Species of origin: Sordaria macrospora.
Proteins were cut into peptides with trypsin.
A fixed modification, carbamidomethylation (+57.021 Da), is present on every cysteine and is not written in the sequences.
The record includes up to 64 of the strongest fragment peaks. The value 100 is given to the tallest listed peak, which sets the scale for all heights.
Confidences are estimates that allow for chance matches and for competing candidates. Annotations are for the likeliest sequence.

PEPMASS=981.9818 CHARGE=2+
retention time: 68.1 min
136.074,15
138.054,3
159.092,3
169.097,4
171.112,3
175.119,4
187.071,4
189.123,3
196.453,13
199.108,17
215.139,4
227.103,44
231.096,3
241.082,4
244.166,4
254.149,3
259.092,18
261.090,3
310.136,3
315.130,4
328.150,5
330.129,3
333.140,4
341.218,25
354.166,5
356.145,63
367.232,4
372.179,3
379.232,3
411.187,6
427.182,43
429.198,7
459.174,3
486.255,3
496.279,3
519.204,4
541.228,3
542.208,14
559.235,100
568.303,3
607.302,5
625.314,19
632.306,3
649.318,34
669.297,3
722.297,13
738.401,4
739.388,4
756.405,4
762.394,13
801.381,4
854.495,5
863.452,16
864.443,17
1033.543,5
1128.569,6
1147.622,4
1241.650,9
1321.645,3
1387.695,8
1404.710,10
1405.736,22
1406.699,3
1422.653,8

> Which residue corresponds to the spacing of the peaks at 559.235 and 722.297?
Difference 163.062, in line with tyrosine (Y) (residue mass 163.063).

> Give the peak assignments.
333.140 -> y3 | 559.235 -> y5 | 722.297 -> y6 | 259.092 -> b2 | 372.179 -> b3 | 429.198 -> b4 | 756.405 -> b7 | 1128.569 -> b10 | 1241.650 -> b11 | 1404.710 -> b12 | 187.071 -> y2-NH3 | 315.130 -> y3-H2O | 541.228 -> y5-H2O | 542.208 -> y5-NH3 | 241.082 -> b2-H2O | 354.166 -> b3-H2O | 411.187 -> b4-H2O | 625.314 -> b6-H2O | 738.401 -> b7-H2O | 1387.695 -> b12-NH3 | 231.096 -> a2 | 330.129 -> internal-EEA | 356.145 -> internal-PEE | 427.182 -> internal-PEEA | 486.255 -> internal-LKED | 519.204 -> internal-YPEE | 136.074 -> Imm-Y

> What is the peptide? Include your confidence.
#1 EELGITLKEDLYPEEAN, 0.99

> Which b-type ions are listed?
b2, b3, b4, b7, b10, b11 and b12.

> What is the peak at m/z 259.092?
That's b2 at m/z 259.092, in other words the first 2 residues (EE), charge 1+.

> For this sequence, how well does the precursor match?
Referenced to the computed m/z of 981.9808, the error is +1.1 ppm.